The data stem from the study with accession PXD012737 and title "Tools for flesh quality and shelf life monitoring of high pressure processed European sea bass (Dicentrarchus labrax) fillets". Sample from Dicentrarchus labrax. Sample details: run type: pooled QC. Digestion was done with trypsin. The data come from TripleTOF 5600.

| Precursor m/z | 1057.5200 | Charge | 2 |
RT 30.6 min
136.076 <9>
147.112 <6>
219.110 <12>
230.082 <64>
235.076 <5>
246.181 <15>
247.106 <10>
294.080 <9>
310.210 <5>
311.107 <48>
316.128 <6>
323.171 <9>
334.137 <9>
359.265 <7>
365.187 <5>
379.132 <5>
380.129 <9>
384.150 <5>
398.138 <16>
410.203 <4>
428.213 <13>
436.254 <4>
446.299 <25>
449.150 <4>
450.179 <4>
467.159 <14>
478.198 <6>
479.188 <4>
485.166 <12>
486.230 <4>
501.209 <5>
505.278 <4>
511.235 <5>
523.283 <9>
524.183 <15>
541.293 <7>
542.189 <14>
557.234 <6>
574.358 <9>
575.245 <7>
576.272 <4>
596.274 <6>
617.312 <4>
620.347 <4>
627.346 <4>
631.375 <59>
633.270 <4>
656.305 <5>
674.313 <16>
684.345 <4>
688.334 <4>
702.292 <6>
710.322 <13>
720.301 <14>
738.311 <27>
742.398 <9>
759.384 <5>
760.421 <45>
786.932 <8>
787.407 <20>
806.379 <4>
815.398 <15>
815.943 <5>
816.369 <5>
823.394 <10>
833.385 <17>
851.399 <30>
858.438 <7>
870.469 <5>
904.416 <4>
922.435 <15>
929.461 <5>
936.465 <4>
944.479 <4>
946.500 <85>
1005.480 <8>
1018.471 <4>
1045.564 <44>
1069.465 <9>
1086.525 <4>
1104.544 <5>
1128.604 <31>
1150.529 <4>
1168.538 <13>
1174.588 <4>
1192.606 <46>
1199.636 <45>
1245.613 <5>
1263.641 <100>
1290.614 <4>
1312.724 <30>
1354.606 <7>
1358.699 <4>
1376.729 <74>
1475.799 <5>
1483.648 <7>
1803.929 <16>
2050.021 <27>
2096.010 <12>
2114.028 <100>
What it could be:
  YM[Oxidation]SSGPVLAM[Oxidation]VWEGQSIVK 0.99
Modifications: oxidation on M2 and oxidation on M10
Precursor mass error: +1.4 ppm
Matched intensity: 76%
Cleavages seen: 17 of 18
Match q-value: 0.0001
Protein: Nucleoside diphosphate kinase B (LOC127374644, A0A8C4HBL2)
Position in protein: 64-82
Residues the ladder does not order: Y1-M2
Peak identities: 136.076 (Y immonium), 147.112 (y_1+), 235.076 (internal M[Oxidation]S), 246.181 (y_2+), 247.106 (b_2-CH4SO+), 310.210 (internal PVL), 311.107 (b_2+), 316.128 (internal WE), 359.265 (y_3+), 380.129 (b_3-H2O+), 398.138 (b_3+), 446.299 (y_4+), 467.159 (b_4-H2O+), 485.166 (b_4+), 501.209 (internal WEGQ), 523.283 (y_9++), 524.183 (b_5-H2O+), 542.189 (b_5+), 574.358 (y_5+), 575.245 (b_6-CH4SO+), 631.375 (y_6+), 674.313 (b_7-CH4SO+), 710.322 (a_7+), 720.301 (b_7-H2O+), 738.311 (b_7+), 742.398 (y_7-H2O+), 760.421 (y_7+), 786.932 (y_14++), 833.385 (b_8-H2O+), 851.399 (b_8+), 858.438 (b_9-CH4SO+), 904.416 (b_9-H2O+), 922.435 (b_9+), 929.461 (y_8-NH3+), 946.500 (y_8+), 1045.564 (y_9+), 1069.465 (b_10+), 1104.544 (b_11-CH4SO+), 1128.604 (y_10-CH4SO+), 1150.529 (b_11-H2O+), 1168.538 (b_11+), 1174.588 (y_10-H2O+), 1192.606 (y_10+), 1199.636 (y_11-CH4SO+), 1245.613 (y_11-H2O+), 1263.641 (y_11+), 1290.614 (b_12-CH4SO+), 1312.724 (y_12-CH4SO+), 1354.606 (b_12+), 1358.699 (y_12-H2O+), 1376.729 (y_12+), 1475.799 (y_13+), 1483.648 (b_13+), 1803.929 (y_17+), 2114.028 (prec+)